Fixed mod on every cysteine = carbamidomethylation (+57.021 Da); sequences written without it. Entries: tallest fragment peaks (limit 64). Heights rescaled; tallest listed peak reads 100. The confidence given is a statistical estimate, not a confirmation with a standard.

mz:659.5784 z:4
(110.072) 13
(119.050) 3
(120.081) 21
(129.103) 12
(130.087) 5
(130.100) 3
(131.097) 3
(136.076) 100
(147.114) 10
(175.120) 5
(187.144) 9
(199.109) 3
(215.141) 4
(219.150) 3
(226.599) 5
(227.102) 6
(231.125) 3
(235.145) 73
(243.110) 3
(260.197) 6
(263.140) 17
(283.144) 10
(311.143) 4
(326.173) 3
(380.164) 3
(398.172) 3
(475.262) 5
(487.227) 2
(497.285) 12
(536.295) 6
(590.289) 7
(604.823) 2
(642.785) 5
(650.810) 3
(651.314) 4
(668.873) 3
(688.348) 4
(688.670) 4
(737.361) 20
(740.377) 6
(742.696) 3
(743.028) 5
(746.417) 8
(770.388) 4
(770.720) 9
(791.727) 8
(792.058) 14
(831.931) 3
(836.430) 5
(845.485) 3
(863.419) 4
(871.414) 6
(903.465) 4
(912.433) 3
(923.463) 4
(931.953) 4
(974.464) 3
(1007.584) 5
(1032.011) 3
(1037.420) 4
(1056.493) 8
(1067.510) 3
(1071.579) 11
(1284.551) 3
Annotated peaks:
147.114,y1 +K
260.197,y2 +I
746.417,y6
845.485,y7 +V
1071.579,y9 +PE
536.295,y9^2
604.823,y10^2 +H
668.873,y11^2 +K
863.419,y14^2 +NCD
931.953,y15^2 +H
1032.011,y17^2 +SI
688.348,y17^3
742.696,y18^3 +Y
791.727,y19^3 +F
263.140,b2 +YV
129.103,y1-H2O
130.087,y1-NH3
1007.584,y9-CH4SO
235.145,a2
199.109,PE-CO internal
227.102,PE internal
283.144,FY-CO internal
311.143,FY internal
326.173,PEV internal
380.164,FYS-H2O internal
398.172,FYS internal
487.227,PLM[+15.9949]E internal
110.072,immonium H
120.081,immonium F
136.076,immonium Y
743.028,y18^3 M+1
792.058,y19^3 M+1
Peptide candidates:
1. YVFYSIHNCDKHPEVPLM[+15.9949]EIK [confident]
Error: +8.9 ppm
Backbone bonds with an ion: 12 of 20
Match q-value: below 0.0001
Neutral mass: 2634.284 Da

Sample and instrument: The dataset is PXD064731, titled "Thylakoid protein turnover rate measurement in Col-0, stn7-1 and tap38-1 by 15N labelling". Derived from Arabidopsis thaliana. Sample details: strain: Col-0; genotype: wild type; treatment: 15N metabolic labelling. Digest: trypsin. Precursors were fragmented using HCD; instrument: Orbitrap Exploris 240.